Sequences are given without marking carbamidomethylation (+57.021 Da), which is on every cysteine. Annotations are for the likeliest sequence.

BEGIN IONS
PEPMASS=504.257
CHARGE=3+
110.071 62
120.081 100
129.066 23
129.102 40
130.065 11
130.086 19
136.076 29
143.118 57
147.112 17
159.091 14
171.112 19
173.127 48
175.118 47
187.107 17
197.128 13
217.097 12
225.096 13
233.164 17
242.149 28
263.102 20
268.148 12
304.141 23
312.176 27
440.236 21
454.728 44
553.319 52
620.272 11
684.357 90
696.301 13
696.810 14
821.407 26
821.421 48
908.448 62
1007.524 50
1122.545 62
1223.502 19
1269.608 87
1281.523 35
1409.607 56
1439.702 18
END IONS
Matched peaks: 175.118 -> y(1) +R | 312.176 -> y(2) +H | 440.236 -> y(3) +Q | 553.319 -> y(4) +L | 684.357 -> y(5) +M | 821.421 -> y(6) +H | 908.448 -> y(7) +S | 454.728 -> y(7)^2 | 1007.524 -> y(8) +V | 1122.545 -> y(9) +D | 1269.608 -> y(10) +F | 1439.702 -> y(12) +GI | 129.066 -> b(2) +AG | 242.149 -> b(3) +I | 143.118 -> GI-CO internal | 171.112 -> GI internal | 187.107 -> VS internal | 225.096 -> SH internal | 263.102 -> FD internal | 110.071 -> immonium H | 120.081 -> immonium F
Putative peptide: AGIFDVSHMLQHR
Assignment confidence: 99%
Share of listed intensity explained: 69% | Source protein: Aminomethyltransferase (DASC09_028200, A0AAV5QMD1) | Precursor neutral mass: 1509.749 Da | Stretches of unproven order: none

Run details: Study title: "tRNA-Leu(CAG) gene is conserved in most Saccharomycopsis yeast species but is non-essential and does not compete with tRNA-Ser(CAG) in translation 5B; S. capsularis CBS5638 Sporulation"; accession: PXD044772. Taxonomy: Saccharomycopsis capsularis. Experimental condition: strain: CBS5638; material: cells; treatment: sporulation; time: 24 days; medium: YM agar. Proteins were subjected to digestion with trypsin. Spectra from Q Exactive. The peak lists were processed by MaxQuant, which moves fragments of known charge to their 1+ m/z.